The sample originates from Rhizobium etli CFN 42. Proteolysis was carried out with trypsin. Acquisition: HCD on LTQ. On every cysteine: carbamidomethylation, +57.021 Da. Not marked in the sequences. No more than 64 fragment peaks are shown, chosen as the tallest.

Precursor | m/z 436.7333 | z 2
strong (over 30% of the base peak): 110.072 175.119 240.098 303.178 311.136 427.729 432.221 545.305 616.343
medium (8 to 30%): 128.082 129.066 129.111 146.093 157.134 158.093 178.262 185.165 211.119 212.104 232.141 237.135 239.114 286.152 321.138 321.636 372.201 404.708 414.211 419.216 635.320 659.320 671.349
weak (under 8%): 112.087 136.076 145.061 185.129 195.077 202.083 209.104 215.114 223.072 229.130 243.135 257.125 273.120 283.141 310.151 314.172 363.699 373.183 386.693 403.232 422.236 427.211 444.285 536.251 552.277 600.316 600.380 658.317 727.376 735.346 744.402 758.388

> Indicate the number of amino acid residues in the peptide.
The peptide is 8 residues long.

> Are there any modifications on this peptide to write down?
None to report.

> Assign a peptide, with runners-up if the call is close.
QQALEAGR, almost certain

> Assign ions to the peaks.
112.087 (Imm-R-17); 129.066 (int AG); 157.134 (int AL-28); 158.093 (y1-17); 175.119 (y1); 185.129 (int AL); 215.114 (y2-17); 229.130 (a2); 232.141 (y2); 239.114 (b2-18); 240.098 (b2-17); 243.135 (int LE); 257.125 (b2); 286.152 (y3-17); 303.178 (y3); 310.151 (b3-18); 311.136 (b3-17); 314.172 (int ALE); 363.699 (y7-18^2+); 414.211 (y4-18); 427.729 (precursor-18^2+); 432.221 (y4); 545.305 (y5); 552.277 (b5-18); 616.343 (y6); 727.376 (y7-17); 744.402 (y7)

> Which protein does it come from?
Hemagglutinin protein (RHE_CH00555, Q2KCR3), residues 79 to 86.